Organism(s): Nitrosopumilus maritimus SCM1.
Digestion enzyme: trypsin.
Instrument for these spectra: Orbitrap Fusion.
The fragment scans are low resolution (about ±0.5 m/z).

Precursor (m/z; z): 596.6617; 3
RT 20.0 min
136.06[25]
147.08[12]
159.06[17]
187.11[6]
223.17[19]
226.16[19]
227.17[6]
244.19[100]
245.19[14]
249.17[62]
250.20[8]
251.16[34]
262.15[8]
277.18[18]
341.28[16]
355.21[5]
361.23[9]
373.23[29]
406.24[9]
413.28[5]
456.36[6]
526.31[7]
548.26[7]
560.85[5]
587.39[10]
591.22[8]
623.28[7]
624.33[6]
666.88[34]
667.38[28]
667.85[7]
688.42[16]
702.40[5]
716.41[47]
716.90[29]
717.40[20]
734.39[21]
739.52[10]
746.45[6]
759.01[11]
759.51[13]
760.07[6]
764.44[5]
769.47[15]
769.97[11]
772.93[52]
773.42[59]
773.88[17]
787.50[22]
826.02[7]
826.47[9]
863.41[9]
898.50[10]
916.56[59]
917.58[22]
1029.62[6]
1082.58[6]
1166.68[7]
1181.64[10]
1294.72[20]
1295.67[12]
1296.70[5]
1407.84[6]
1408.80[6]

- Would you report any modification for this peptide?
  Modifications to report: none.

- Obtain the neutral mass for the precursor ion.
  1786.963 Da = 3 × (m/z − 1.00728).

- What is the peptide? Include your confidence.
  HLQEDIVERPDVIPK
Conf.: very high

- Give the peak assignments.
  y1+ 147.08 | a2+ 223.17 | y2-H2O+ 226.16 | y2+ 244.19 | b2+ 251.16 | b3-H2O+ 361.23 | y4+ 456.36 | b9++ 560.85 | b5+ 623.28 | b11++ 666.88 | b12++ 716.41 | y13++ 769.47 | b13++ 772.93 | y14++ 826.02

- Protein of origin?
  Peptide chain release factor subunit 1 (prf1, A9A1E3), residues 342 to 356.